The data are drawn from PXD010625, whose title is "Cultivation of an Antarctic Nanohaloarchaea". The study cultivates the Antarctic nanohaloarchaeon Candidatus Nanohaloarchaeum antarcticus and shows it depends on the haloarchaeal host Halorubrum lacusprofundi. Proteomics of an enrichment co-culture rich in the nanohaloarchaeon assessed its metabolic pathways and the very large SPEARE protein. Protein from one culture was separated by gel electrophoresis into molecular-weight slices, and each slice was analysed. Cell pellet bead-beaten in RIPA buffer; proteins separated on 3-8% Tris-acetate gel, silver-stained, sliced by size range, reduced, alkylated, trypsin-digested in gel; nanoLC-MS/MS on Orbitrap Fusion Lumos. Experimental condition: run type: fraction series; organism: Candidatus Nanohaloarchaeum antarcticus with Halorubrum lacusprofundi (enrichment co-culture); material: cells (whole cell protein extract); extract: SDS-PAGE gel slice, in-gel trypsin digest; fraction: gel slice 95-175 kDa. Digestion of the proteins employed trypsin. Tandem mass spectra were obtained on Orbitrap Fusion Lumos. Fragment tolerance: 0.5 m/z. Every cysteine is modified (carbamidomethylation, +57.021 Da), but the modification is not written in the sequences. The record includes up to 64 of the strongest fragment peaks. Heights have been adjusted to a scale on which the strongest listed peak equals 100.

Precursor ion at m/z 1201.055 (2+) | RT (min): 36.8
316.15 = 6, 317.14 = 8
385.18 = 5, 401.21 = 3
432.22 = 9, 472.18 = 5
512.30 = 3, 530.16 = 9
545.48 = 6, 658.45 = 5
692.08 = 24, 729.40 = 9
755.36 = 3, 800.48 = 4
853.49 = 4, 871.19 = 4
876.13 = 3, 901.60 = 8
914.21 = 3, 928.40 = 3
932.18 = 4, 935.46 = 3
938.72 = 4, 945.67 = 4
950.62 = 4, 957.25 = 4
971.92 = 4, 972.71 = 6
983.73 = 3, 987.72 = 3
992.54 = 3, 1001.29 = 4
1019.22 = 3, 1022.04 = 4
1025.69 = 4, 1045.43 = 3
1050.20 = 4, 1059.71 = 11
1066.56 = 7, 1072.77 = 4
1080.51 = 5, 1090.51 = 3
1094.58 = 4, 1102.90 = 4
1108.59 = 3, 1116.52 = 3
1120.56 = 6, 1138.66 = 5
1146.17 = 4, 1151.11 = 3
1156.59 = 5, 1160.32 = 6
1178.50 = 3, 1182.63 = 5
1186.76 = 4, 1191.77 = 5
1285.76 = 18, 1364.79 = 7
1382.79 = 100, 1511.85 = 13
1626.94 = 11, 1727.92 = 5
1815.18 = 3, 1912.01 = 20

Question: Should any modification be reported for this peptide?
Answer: The answer is yes: acetylation on the N-terminus.

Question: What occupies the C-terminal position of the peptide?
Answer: R, that is, arginine.

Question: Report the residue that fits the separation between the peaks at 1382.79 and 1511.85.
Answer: The match is glutamate (E): gap 129.06, residue mass 129.04.

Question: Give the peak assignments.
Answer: 1382.79 y14+, 692.08 y14++, 1912.01 y19+, 1285.76 y13+, 1511.85 y15+, 1626.94 y16+, 1059.71 y11+, 432.22 y4+, 729.40 y7+, 317.14 y3+, 901.60 y9+, 1364.79 y14-H2O+, 972.71 y10+, 545.48 y5+, 316.15 b3+, 1727.92 y17+, 658.45 y6+, 385.18 b4-H2O+, 472.18 b5-H2O+, 800.48 y8+, 1116.52 b11+

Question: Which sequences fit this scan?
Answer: (ac)-SDASSPSTDEPPESATAALIDAAR
Assignment confidence: 99%
Alternative assignments: nothing close

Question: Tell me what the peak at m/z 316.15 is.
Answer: That peak, m/z 316.15, is b3+: the first 3 residues (SDA), charge 1+.

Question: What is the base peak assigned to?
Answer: m/z 1382.79 is identified as y14+, representing the last 14 residues (PPESATAALIDAAR), charge 1+.